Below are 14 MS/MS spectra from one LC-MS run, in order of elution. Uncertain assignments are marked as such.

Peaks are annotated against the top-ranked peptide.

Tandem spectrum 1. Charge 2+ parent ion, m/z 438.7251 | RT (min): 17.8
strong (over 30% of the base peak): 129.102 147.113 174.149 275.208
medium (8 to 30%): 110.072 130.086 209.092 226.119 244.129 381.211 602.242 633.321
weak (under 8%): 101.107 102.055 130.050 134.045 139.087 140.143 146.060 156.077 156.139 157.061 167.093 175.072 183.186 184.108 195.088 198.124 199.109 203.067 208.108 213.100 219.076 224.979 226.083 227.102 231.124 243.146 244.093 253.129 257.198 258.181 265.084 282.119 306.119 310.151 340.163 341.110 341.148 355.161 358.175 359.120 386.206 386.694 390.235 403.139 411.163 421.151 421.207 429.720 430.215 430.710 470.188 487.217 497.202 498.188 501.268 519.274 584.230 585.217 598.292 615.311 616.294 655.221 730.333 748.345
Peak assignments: no assignments
Peptide matches: no confident match

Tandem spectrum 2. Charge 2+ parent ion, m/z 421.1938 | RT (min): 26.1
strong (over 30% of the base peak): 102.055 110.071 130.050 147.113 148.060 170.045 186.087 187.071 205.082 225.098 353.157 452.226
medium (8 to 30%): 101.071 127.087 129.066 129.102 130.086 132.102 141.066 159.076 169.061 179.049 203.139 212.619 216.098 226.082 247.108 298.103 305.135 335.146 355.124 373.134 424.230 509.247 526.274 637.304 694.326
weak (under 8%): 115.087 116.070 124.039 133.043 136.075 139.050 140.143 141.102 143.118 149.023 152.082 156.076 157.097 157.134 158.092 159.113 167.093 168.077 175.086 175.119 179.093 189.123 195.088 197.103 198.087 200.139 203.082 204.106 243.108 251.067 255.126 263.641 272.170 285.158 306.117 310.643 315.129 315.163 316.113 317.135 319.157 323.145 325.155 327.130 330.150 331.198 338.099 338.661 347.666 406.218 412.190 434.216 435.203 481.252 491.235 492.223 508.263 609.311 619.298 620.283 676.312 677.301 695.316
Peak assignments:
101.071: immonium Q
102.055: immonium E
110.071: immonium H
129.102: internal VG-CO
130.050: y1-H2O
148.060: y1
157.097: internal VG
158.092: internal GQ-CO
186.087: internal GQ
187.071: y2-H2O
197.103: a2
198.087: internal SQ-H2O
205.082: y2
216.098: internal SQ
225.098: b2
243.108: internal GQG
255.126: b5²⁺
285.158: internal QVG
310.643: b6-NH3²⁺
315.129: y3-H2O
315.163: internal SQV
316.113: y3-NH3
319.157: b6²⁺
335.146: b3-H2O
338.661: b7-H2O²⁺
347.666: b7²⁺
353.157: b3
373.134: y4-NH3
412.190: prec-H2O²⁺
424.230: a4
434.216: b4-H2O
435.203: b4-NH3
452.226: b4
481.252: a5
491.235: b5-H2O
492.223: b5-NH3
509.247: b5
609.311: a6
619.298: b6-H2O
620.283: b6-NH3
637.304: b6
676.312: b7-H2O
677.301: b7-NH3
694.326: b7
Peptide matches:
1. HSQVGQGE | 0.98

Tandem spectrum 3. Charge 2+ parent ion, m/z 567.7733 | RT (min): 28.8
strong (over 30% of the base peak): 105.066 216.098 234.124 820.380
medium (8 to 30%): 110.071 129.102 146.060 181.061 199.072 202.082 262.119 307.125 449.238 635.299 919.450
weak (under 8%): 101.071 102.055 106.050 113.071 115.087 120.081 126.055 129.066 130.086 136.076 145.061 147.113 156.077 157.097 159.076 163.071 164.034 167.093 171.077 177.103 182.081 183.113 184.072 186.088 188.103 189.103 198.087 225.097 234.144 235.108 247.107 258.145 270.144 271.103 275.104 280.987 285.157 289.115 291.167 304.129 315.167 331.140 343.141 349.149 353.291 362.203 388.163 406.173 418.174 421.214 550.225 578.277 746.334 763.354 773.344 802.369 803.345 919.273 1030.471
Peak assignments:
101.071: immonium Q
102.055: immonium E
129.066: internal AG
129.102: y1-H2O
130.086: y1-NH3
145.061: internal GS
147.113: y1
157.097: internal VG
159.076: internal SA
186.088: internal GQ
188.103: a2
198.087: b2-H2O
199.072: b2-NH3
216.098: b2
234.144: y2
285.157: internal QVG
291.167: y3
315.167: b3
362.203: y4
449.238: y5
578.277: y6
635.299: y7
746.334: y8-NH3
763.354: y8
773.344: b8
802.369: y9-H2O
803.345: y9-NH3
820.380: y9
919.450: y10
1030.471: y11-NH3
Peptide matches:
1. SQVGQGESAGSK | 0.99

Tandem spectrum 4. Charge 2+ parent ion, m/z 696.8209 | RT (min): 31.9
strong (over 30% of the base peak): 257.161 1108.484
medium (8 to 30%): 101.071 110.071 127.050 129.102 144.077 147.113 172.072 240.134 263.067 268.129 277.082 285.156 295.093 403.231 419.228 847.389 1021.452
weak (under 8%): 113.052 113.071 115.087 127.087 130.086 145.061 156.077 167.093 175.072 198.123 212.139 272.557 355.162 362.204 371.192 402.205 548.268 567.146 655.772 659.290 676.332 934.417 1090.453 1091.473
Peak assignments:
101.071: immonium Q
127.050: internal SG-H2O
129.102: y1-H2O
130.086: y1-NH3
144.077: a2
145.061: internal SG
147.113: y1
172.072: b2
175.072: internal SS
257.161: a3
268.129: b3-NH3
285.156: b3
355.162: b4-NH3
362.204: y3
402.205: y4-NH3
419.228: y4
548.268: y5
659.290: y6-NH3
676.332: y6
847.389: y8
934.417: y9
1021.452: y10
1091.473: y11-NH3
1108.484: y11
Peptide matches:
1. GNLSSSGNQEGSQK | 0.99

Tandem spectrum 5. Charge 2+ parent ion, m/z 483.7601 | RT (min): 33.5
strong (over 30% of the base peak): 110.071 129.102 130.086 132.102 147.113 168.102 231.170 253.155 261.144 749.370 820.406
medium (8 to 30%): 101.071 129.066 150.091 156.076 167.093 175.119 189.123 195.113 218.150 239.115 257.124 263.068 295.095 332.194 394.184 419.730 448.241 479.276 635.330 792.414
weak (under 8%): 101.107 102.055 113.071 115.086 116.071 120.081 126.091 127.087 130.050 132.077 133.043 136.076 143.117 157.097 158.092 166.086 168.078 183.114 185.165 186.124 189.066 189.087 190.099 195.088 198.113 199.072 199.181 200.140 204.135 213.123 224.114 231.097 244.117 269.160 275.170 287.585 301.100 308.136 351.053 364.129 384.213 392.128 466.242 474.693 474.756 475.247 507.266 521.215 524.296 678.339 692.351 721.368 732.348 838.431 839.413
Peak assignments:
101.071: a2
101.107: immonium K
110.071: immonium H
129.066: b2
129.102: y1-H2O
130.086: y1-NH3
147.113: y1
200.140: y2-H2O
218.150: y2
275.170: y3
332.194: y4
384.213: y7²⁺
394.184: b4
419.730: y8²⁺
448.241: y9²⁺
474.756: prec-H2O²⁺
475.247: prec-NH3²⁺
479.276: a5
507.266: b5
635.330: b6
692.351: b7
732.348: b8-NH3
749.370: b8
792.414: a9
820.406: b9
Peptide matches:
1. AGAH[Carbamidomethyl]LQGGAK | 0.60

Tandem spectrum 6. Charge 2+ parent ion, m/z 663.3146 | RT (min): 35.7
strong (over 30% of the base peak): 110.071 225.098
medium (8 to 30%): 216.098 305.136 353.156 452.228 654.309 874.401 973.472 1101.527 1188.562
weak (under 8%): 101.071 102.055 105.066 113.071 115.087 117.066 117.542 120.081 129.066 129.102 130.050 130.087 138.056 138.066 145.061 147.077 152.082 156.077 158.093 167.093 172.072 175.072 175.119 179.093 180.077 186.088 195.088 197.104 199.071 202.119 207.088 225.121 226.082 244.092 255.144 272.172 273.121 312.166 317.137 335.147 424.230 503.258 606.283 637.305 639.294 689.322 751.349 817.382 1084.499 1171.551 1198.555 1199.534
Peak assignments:
101.071: immonium Q
110.071: immonium H
117.066: internal SG-CO
145.061: internal SG
147.077: internal SS-CO
158.093: y1-NH3
175.072: internal SS
175.119: y1
186.088: internal GQ
197.104: a2
207.088: b2-H2O
216.098: internal SQ
225.098: b2
255.144: y2-NH3
272.172: y2
312.166: y3-NH3
335.147: b3-H2O
353.156: b3
424.230: a4
452.228: b4
503.258: y5
637.305: b6
654.309: prec-H2O²⁺
689.322: y7
817.382: y8
874.401: y9
973.472: y10
1084.499: y11-NH3
1101.527: y11
1188.562: y12
Peptide matches:
1. HSQVGQGQ[Deamidated]SSGPR | 0.98

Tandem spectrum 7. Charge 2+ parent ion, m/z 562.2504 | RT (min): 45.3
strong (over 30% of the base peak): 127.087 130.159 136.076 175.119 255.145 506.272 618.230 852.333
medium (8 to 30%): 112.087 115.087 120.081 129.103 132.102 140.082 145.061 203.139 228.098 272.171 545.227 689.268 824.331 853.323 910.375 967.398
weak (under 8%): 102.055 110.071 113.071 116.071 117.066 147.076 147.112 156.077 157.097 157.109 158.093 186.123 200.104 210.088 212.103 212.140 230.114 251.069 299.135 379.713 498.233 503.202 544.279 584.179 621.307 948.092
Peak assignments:
112.087: immonium R-NH3
136.076: immonium Y
157.109: y1-H2O
158.093: y1-NH3
175.119: y1
255.145: y2-NH3
272.171: y2
503.202: b3
506.272: y4
618.230: b4
621.307: y5
689.268: b5
824.331: a6
852.333: b6
967.398: y7
Peptide matches:
1. RC[Carbamidomethyl]E[Carbamidomethyl]DAYPR | 0.45
2. [Carbamidomethyl]-RC[Carbamidomethyl]EDAYPR | 0.30
Positional isomers that this scan does not fully resolve.

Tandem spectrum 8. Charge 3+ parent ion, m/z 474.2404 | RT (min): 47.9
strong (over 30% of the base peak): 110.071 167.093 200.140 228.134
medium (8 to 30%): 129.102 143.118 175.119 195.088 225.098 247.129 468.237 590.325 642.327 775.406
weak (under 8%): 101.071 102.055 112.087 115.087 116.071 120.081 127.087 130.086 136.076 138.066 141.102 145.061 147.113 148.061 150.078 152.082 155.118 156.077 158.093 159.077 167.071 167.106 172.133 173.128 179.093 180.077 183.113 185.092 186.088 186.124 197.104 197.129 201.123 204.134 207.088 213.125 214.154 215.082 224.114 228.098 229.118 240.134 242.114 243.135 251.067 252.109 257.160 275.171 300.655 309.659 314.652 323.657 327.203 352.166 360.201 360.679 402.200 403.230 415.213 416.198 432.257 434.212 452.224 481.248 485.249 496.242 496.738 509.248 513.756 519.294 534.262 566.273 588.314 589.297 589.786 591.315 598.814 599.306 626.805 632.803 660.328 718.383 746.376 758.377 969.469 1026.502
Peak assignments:
101.071: immonium Q
110.071: immonium H
112.087: immonium R-NH3
158.093: y1-NH3
175.119: y1
197.104: a2
207.088: b2-H2O
225.098: b2
228.134: internal GIG
257.160: y2-NH3
314.652: b6-H2O²⁺
323.657: b6²⁺
352.166: b7²⁺
416.198: b8²⁺
432.257: y4
434.212: b5-H2O
452.224: b5
468.237: prec-H2O³⁺
485.249: y9²⁺
513.756: y10²⁺
519.294: y5
590.325: y6
598.814: y12²⁺
642.327: y13²⁺
718.383: y7
758.377: y8-NH3
775.406: y8
1026.502: y10
Peptide matches:
1. HSGIGH[Carbamidomethyl]GQASSAVR | 0.75

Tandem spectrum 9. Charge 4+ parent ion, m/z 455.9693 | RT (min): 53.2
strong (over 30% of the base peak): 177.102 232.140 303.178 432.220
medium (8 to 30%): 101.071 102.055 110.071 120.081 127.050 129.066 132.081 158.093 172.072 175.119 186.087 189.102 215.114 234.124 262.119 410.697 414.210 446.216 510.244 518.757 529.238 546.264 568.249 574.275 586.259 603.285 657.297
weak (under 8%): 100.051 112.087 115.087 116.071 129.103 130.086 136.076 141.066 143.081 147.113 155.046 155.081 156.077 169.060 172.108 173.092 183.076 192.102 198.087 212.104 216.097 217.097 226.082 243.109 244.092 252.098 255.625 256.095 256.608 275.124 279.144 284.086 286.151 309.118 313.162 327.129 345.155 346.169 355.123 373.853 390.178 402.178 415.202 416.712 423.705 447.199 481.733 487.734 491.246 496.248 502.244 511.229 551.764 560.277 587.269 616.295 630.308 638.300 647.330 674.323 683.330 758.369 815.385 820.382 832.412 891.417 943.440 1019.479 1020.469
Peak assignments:
101.071: immonium Q
102.055: immonium E
110.071: immonium H
112.087: immonium R-NH3
115.087: internal AA-CO
120.081: immonium F
129.066: internal AG
143.081: internal AA
158.093: y1-NH3
172.072: internal GN
175.119: y1
177.102: a1
186.087: internal GQ
215.114: y2-NH3
216.097: internal NE-CO
226.082: internal NE-H2O
232.140: y2
234.124: a2
243.109: internal GQG
244.092: internal NE
262.119: b2
275.124: internal HH
286.151: y3-NH3
303.178: y3
390.178: b3
410.697: b7²⁺
414.210: y4-H2O
432.220: y4
446.216: b8²⁺
447.199: b4
481.733: b9²⁺
510.244: b10²⁺
529.238: b5-NH3
546.264: b5
574.275: b11²⁺
586.259: y6-NH3
603.285: y6
638.300: b13²⁺
657.297: y7-NH3
674.323: y7
683.330: b6
820.382: b7
891.417: b8
1019.479: b10
Peptide matches:
1. [Carbamidomethyl]-FGQGVHHAAGQAGNEAGR | 0.75

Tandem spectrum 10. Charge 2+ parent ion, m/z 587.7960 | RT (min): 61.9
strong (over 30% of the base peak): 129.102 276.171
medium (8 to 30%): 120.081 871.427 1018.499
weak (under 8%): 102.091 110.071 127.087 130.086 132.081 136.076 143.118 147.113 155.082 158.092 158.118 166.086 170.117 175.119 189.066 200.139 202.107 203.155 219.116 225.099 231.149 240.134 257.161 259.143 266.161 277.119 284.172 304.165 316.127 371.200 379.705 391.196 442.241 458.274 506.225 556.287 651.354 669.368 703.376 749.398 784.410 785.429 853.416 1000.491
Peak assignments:
110.071: immonium H
120.081: immonium F
129.102: a1
130.086: y1-NH3
147.113: y1
225.099: internal SH
266.161: y2-H2O
276.171: a2
284.172: y2
304.165: b2
371.200: y3
391.196: b3
442.241: y4
506.225: b4
556.287: y5
651.354: y6-H2O
669.368: y6
853.416: y8-H2O
871.427: y8
1000.491: y9-H2O
1018.499: y9
Peptide matches:
1. [Carbamidomethyl]-VFSDINASHK | 0.85

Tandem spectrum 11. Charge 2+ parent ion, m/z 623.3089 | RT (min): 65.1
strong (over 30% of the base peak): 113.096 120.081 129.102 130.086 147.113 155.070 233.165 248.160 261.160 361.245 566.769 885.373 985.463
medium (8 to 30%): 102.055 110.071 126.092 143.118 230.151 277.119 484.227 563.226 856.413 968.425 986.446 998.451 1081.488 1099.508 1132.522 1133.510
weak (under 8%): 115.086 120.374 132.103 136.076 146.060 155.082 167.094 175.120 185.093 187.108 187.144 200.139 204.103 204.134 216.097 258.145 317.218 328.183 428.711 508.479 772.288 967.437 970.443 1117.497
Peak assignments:
102.055: immonium E
110.071: immonium H
120.081: immonium F
129.102: y1-H2O
130.086: y1-NH3
147.113: y1
230.151: y2-H2O
233.165: a2
248.160: y2
258.145: y5-H2O²⁺
261.160: b2
277.119: internal FE
361.245: y3
428.711: y7²⁺
484.227: y8-H2O²⁺
566.769: y9²⁺
856.413: y7
885.373: b7
967.437: y8-H2O
968.425: y8-NH3
985.463: y8
998.451: b8
1081.488: b9-H2O
1099.508: b9
1132.522: y9
Peptide matches:
1. IFEEH[Carbamidomethyl]GDLTK | 0.55
2. IFEE[Carbamidomethyl]HGDLTK | 0.15
3. IFEEHGD[Carbamidomethyl]LTK | 0.05
Positional isomers that this scan does not fully resolve.

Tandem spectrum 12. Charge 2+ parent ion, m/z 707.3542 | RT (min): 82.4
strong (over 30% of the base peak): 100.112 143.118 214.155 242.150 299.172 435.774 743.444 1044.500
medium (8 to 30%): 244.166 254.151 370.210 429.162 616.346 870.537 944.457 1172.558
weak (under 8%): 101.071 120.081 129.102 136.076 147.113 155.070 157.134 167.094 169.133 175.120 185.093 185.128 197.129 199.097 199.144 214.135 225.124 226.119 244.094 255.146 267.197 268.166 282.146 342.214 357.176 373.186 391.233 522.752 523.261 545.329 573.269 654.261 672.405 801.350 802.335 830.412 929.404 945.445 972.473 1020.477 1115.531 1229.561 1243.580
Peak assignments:
101.071: immonium Q
120.081: immonium F
129.102: y1-H2O
143.118: a1
147.113: y1
185.093: internal PS
214.155: a2
226.119: internal PQ
242.150: b2
244.166: y2
299.172: b3
342.214: a4
370.210: b4
373.186: internal PQF
391.233: y3
429.162: internal PSED
522.752: y9²⁺
616.346: y5
1044.500: y9
1115.531: y10
1172.558: y11
Peptide matches:
1. [Carbamidomethyl]-LAGAPSEDPQFPK | 0.70

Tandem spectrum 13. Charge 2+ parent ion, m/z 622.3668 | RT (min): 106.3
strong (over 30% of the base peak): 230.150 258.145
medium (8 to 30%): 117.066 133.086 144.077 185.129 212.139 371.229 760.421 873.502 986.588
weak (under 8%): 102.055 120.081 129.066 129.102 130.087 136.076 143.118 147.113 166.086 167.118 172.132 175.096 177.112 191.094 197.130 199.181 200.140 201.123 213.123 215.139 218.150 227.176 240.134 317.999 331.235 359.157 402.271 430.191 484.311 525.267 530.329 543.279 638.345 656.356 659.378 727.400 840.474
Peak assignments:
102.055: immonium E
117.066: a1
129.102: y1-H2O
130.087: y1-NH3
147.113: y1
185.129: internal AL
197.130: internal LT-H2O
199.181: internal IL-CO
200.140: y2-H2O
201.123: y2-NH3
215.139: internal LT
218.150: y2
227.176: internal IL
230.150: a2
240.134: b2-H2O
258.145: b2
331.235: y3
359.157: internal TEQ
371.229: b3
402.271: y4
430.191: internal TEQA
484.311: b4
530.329: y5
659.378: y6
760.421: y7
873.502: y8
986.588: y9
Peptide matches:
1. [Carbamidomethyl]-SILLTEQALAK | 0.70

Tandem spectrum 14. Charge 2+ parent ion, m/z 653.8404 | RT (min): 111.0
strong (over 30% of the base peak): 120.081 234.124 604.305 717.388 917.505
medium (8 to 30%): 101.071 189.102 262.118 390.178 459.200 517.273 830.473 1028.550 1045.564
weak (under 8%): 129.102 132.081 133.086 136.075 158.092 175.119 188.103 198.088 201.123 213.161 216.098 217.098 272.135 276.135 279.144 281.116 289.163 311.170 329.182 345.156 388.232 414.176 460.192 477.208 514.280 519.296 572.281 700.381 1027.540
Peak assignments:
101.071: immonium Q
120.081: immonium F
158.092: y1-NH3
175.119: y1
188.103: internal QS-CO
198.088: internal QS-H2O
201.123: internal SL
216.098: internal QS
234.124: a2
262.118: b2
272.135: y2-NH3
276.135: internal FQ
289.163: y2
311.170: internal QSL-H2O
329.182: internal QSL
388.232: y3
390.178: b3
459.200: b4-H2O
477.208: b4
514.280: y9-H2O²⁺
517.273: y4
572.281: b5-H2O
604.305: y5
717.388: y6
830.473: y7
917.505: y8
1045.564: y9
Peptide matches:
1. [Carbamidomethyl]-GFQSLLSEVNR | 0.65

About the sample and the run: This one is from Homo sapiens. The study evaluates tape stripping of the stratum corneum as a non-invasive way to profile the skin proteome in actinic keratosis. Tape strips from lesional and normal skin of five patients were analysed by label-free LC-MS/MS, each in two technical replicate injections. Digestion enzyme: trypsin. The mass spectrometer used was Q Exactive, with HCD as the fragmentation method.